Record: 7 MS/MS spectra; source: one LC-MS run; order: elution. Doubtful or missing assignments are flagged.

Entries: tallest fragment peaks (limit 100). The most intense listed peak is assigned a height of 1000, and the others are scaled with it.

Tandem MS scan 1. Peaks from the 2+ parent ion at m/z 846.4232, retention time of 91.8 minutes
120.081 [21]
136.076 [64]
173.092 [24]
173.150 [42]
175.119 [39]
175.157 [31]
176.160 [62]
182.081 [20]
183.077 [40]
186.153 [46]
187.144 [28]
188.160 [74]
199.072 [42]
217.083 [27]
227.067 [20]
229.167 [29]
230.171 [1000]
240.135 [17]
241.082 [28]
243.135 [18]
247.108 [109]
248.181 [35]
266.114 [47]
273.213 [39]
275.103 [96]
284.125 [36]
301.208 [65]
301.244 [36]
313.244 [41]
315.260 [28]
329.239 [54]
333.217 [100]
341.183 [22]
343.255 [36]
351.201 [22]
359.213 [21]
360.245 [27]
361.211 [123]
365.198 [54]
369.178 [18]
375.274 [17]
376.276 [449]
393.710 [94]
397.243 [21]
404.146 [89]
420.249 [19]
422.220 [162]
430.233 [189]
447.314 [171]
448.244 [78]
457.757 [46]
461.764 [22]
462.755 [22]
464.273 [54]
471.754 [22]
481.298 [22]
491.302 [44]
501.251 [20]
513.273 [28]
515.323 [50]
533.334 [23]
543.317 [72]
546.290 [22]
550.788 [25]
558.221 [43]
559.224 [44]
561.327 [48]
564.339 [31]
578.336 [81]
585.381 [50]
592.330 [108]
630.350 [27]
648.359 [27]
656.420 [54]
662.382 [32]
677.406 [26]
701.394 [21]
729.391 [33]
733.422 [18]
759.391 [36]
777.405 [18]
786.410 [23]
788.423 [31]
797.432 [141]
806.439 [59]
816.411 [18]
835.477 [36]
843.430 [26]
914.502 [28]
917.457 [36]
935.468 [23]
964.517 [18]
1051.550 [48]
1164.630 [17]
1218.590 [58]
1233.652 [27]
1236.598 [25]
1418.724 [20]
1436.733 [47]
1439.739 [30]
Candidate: (+229.16)-MS(+79.97)ISEGTVSDK(+229.16) (moderate); else (+229.16)-MSIS(+79.97)EGTVSDK(+229.16) (very weak)
The peaks do not settle the modification site.
Assigned peaks, assuming the first:
376.28,y1
491.30,y2
578.34,y3
677.41,y4
835.48,y6
964.52,y7
1051.55,y8
1164.63,y9
361.21,b1
1233.65,y10-98
430.23,b2-98
543.32,b3-98
630.35,b4-98
759.39,b5-98
816.41,b6-98
917.46,b7-98
1218.59,b10-98
333.22,a1
797.43,p-98^2
230.17,cleaved tag

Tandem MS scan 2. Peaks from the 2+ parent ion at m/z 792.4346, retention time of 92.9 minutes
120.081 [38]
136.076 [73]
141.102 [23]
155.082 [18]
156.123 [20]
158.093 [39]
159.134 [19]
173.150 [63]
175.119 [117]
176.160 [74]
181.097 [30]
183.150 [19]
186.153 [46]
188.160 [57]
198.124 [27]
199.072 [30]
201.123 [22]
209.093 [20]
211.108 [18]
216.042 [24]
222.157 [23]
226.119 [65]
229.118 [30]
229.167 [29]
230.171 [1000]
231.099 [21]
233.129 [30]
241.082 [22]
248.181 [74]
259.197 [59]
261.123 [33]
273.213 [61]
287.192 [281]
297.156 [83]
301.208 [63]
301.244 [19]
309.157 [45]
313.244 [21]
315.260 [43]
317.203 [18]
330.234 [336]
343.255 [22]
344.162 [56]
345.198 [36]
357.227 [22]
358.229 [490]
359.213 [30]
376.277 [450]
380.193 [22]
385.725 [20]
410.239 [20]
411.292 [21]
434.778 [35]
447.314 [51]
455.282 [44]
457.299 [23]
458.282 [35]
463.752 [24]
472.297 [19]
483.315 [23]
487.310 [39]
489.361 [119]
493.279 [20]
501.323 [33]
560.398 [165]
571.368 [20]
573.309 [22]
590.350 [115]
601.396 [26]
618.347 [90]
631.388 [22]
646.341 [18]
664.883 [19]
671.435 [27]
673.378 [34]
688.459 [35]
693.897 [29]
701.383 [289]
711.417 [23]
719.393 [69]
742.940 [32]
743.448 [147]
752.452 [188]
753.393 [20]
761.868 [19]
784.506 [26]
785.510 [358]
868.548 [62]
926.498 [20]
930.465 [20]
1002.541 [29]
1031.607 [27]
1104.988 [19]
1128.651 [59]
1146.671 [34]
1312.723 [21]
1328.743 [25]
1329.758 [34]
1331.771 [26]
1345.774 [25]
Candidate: (+229.16)-GAPYT(+79.97)PQALK(+229.16) (very strong)
Mods: a TMT 6/10/11-plex tag on the N-terminus, phosphorylation on T5 and a TMT 6/10/11-plex tag on K10
Precursor error: +1.3 ppm
Assigned peaks:
376.28,y1
489.36,y2
560.40,y3
688.46,y4
785.51,y5
287.19,b1
358.23,b2
455.28,b3
618.35,b4
671.44,y4-17
868.55,y6-98
434.78,y6-98^2
1031.61,y7-98
701.38,b5-98
926.50,b7-98
259.20,a1
330.23,a2
590.35,a4
743.45,p-98^2
198.12,internal-PQ-28
226.12,internal-PQ
233.13,internal-PY-28
261.12,internal-PY
297.16,internal-PQA
410.24,internal-PQAL
136.08,Imm-Y
230.17,cleaved tag

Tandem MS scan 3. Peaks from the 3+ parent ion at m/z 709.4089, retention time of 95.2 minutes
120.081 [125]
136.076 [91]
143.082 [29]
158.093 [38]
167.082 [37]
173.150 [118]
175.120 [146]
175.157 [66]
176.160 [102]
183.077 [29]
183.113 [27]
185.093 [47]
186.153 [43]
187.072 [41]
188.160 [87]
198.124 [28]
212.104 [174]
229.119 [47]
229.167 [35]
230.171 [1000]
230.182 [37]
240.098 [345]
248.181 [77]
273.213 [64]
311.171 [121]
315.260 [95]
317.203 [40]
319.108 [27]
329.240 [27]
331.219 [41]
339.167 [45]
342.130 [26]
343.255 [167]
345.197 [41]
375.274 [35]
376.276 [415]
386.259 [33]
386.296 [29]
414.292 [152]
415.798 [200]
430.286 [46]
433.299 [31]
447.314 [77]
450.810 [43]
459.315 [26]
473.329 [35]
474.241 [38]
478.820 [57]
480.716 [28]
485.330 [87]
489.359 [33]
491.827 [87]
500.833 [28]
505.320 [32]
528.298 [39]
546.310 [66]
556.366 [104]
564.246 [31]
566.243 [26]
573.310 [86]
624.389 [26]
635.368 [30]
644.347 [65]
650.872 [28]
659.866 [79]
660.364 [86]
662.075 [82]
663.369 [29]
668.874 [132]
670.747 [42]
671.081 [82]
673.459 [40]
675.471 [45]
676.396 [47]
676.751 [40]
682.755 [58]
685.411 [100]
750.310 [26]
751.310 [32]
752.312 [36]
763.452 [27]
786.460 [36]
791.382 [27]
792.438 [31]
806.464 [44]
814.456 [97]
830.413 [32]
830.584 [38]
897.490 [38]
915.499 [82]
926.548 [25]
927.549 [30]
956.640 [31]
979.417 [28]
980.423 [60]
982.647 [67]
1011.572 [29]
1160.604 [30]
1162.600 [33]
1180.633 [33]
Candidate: (+229.16)-LAAAEETIT(+79.97)SPK(+229.16)K(+229.16) (weak); else (+229.16)-LAAAEETITS(+79.97)PK(+229.16)K(+229.16) (weak)
The peaks do not settle the modification site.
Assigned peaks, assuming the first:
376.28,y1
830.58,y3
415.80,y3^2
459.32,y4^2
343.26,b1
414.29,b2
485.33,b3
556.37,b4
685.41,b5
814.46,b6
915.50,b7
500.83,y5-98^2
897.49,b7-18
315.26,a1
386.30,a2
786.46,a6
676.75,p-98^3
230.17,cleaved tag

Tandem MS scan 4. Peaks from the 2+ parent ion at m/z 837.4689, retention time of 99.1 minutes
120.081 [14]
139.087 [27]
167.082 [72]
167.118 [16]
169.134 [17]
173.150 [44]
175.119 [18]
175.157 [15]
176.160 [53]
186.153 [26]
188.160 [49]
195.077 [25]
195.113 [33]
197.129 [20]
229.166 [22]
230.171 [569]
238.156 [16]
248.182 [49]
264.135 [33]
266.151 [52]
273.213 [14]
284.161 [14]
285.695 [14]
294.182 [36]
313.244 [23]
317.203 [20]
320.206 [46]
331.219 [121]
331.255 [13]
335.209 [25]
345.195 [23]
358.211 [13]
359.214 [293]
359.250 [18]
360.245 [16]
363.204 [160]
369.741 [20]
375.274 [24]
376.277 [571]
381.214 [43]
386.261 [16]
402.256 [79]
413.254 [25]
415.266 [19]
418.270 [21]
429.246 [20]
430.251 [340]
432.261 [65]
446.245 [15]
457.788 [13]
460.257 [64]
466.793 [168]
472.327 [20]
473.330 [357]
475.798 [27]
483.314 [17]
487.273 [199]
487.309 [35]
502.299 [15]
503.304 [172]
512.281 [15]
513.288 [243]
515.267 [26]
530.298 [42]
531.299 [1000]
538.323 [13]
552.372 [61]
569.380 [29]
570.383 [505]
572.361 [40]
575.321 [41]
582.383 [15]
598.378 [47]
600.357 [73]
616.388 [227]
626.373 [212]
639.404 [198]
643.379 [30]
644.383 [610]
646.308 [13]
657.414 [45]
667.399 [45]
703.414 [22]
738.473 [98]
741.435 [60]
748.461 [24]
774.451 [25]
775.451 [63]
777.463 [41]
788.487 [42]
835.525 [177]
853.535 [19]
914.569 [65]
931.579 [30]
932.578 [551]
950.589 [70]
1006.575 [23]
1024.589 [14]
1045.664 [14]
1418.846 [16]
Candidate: (+229.16)-EATLPPVS(+79.97)PPK(+229.16) (very strong)
Mods: a TMT 6/10/11-plex tag on the N-terminus, phosphorylation on S8 and a TMT 6/10/11-plex tag on K11
Precursor error: +1.5 ppm
Assigned peaks:
376.28,y1
473.33,y2
570.38,y3
359.21,b1
430.25,b2
531.30,b3
644.38,b4
741.44,b5
359.25,y1-17
552.37,y3-18
639.40,y4-98
738.47,y5-98
369.74,y5-98^2
835.53,y6-98
418.27,y6-98^2
932.58,y7-98
466.79,y7-98^2
1045.66,y8-98
513.29,b3-18
626.37,b4-18
1006.58,b8-98
331.22,a1
402.26,a2
503.30,a3
616.39,a4
788.49,p-98^2
167.12,internal-PP-28
169.13,internal-PV-28
195.11,internal-PP
197.13,internal-PV
294.18,internal-PPV
230.17,cleaved tag

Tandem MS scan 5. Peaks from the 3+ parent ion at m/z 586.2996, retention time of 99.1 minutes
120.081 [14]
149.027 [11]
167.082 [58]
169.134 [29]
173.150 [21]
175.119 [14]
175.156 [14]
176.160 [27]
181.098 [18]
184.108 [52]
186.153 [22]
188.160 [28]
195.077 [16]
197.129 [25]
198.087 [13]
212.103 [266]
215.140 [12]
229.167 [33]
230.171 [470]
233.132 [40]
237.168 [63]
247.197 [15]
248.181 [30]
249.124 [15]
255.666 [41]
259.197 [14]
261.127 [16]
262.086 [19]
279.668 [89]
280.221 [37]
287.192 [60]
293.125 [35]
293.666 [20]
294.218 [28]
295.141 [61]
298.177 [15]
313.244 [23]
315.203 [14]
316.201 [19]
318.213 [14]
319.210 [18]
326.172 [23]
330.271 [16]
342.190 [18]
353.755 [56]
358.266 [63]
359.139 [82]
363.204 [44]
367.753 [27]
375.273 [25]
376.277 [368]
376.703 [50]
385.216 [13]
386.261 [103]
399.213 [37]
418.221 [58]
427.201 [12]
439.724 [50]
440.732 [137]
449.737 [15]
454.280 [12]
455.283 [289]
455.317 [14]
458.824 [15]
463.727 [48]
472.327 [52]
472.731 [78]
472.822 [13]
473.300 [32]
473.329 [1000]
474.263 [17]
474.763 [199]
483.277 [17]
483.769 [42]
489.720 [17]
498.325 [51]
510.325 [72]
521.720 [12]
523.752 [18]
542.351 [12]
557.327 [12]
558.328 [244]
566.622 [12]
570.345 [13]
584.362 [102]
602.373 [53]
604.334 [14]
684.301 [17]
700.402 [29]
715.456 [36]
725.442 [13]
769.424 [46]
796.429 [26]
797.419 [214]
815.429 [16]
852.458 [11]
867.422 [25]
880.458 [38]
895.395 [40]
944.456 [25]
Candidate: (+229.16)-GVS(+79.97)MPNM(+15.99)LEPK(+229.16) (very strong)
Mods: a TMT 6/10/11-plex tag on the N-terminus, phosphorylation on S3, oxidation on M7 and a TMT 6/10/11-plex tag on K11
Precursor error: +3.6 ppm
Assigned peaks:
376.28,y1
473.33,y2
237.17,y2^2
602.37,y3
715.46,y4
287.19,b1
386.26,b2
684.30,b4
895.40,b6
455.32,y2-18
584.36,y3-18
455.28,b3-98
797.42,b6-98
944.46,b7-98
259.20,a1
358.27,a2
184.11,internal-PN-28
212.10,internal-PN
233.13,internal-M(+15.99)L-28
261.13,internal-M(+15.99)L
262.09,internal-NM(+15.99)
359.14,internal-PNM(+15.99)
230.17,cleaved tag

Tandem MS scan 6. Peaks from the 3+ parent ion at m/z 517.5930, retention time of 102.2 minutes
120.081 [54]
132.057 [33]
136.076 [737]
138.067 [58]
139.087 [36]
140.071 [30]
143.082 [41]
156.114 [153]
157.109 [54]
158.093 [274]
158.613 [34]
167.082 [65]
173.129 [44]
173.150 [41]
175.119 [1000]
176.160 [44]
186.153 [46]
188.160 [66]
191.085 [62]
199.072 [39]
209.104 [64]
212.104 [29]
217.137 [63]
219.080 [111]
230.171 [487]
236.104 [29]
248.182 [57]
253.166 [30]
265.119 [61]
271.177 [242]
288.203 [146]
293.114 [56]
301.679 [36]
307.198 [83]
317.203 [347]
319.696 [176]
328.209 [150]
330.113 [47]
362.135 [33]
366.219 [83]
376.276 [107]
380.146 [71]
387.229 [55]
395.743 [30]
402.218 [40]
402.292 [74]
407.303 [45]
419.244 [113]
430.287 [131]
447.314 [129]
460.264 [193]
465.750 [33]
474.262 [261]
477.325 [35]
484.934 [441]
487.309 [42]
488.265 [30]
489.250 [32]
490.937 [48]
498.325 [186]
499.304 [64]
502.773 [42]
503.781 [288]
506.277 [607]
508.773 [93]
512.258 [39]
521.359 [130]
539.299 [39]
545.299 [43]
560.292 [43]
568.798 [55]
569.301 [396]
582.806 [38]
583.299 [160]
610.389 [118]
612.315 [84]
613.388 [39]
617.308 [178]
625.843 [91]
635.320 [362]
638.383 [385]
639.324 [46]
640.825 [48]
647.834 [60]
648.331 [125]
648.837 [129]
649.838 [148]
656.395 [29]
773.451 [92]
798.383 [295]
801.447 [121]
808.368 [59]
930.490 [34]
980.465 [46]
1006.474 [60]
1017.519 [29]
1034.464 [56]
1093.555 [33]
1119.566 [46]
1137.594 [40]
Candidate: (+229.16)-SLS(+79.97)RYESMLR (very strong)
Mods: a TMT 6/10/11-plex tag on the N-terminus and phosphorylation on S3
Precursor error: +2.9 ppm
Assigned peaks:
175.12,y1
288.20,y2
419.24,y3
506.28,y4
635.32,y5
798.38,y6
317.20,b1
430.29,b2
157.11,y1-18
158.09,y1-17
271.18,y2-17
402.22,y3-17
488.27,y4-18
489.25,y4-17
617.31,y5-18
512.26,y8-98^2
568.80,y9-98^2
499.30,b3-98
328.21,b4-98^2
474.26,b6-98^2
583.30,b8-98^2
402.29,a2
484.93,p-98^3
191.09,internal-SM-28
219.08,internal-SM
265.12,internal-YE-28
293.11,internal-YE
362.14,internal-YES-18
380.15,internal-YES
136.08,Imm-Y
230.17,cleaved tag

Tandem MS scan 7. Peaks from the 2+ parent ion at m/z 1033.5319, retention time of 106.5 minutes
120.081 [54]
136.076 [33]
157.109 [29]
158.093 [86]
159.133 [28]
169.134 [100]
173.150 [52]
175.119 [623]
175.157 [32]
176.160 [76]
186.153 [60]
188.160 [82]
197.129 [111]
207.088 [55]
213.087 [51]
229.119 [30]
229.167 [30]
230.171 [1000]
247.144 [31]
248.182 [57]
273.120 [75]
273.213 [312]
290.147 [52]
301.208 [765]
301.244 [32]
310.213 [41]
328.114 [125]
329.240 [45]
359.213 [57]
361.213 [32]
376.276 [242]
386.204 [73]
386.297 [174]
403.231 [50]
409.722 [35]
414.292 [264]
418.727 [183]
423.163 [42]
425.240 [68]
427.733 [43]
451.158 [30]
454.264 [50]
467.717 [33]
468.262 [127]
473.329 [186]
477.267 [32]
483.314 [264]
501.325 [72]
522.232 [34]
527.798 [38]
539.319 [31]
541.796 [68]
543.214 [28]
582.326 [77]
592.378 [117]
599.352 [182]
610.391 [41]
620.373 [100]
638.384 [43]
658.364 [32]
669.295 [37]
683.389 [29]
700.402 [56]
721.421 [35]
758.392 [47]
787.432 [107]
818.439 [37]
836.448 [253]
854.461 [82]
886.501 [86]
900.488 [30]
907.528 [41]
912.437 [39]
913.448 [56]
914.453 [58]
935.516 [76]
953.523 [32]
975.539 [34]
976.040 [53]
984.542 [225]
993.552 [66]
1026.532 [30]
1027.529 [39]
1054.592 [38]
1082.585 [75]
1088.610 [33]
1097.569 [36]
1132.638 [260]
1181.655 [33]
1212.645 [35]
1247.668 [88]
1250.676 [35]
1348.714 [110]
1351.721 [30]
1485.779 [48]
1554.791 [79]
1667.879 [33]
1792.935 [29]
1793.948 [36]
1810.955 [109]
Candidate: (+229.16)-AIS(+79.97)HTDVFVSTPVLDR (strong); else (+229.16)-AISHT(+79.97)DVFVSTPVLDR (very weak)
The peaks do not settle the modification site.
Mods: a TMT 6/10/11-plex tag on the N-terminus and phosphorylation on S3
Precursor error: +2.1 ppm
Assigned peaks, assuming the first:
175.12,y1
290.15,y2
403.23,y3
599.35,y5
700.40,y6
787.43,y7
886.50,y8
1132.64,y10
1247.67,y11
1348.71,y12
1485.78,y13
301.21,b1
414.29,b2
157.11,y1-18
158.09,y1-17
273.12,y2-17
386.20,y3-17
582.33,y5-17
1554.79,y14-98
1667.88,y15-98
483.31,b3-98
620.37,b4-98
721.42,b5-98
836.45,b6-98
935.52,b7-98
1082.59,b8-98
541.80,b8-98^2
1181.66,b9-98
273.21,a1
386.30,a2
984.54,p-98^2
169.13,internal-PV-28
197.13,internal-PV
229.12,internal-LD
247.14,internal-VF
310.21,internal-PVL
425.24,internal-PVLD
120.08,Imm-F
230.17,cleaved tag

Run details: Biological source: Mus musculus. Sample conditions: material: cultured cortical neurons; time: 14-15 days in vitro; medium: Basal Medium Eagle with B-27, FBS, glucose, L-glutamine; extract: phosphopeptide enrichment; mixed conditions: control vector (channels 126-128C) and Slk knockdown shRNA (channels 129N-131). The digesting enzyme was trypsin. The instrument in this experiment was Q Exactive; ions were fragmented by HCD.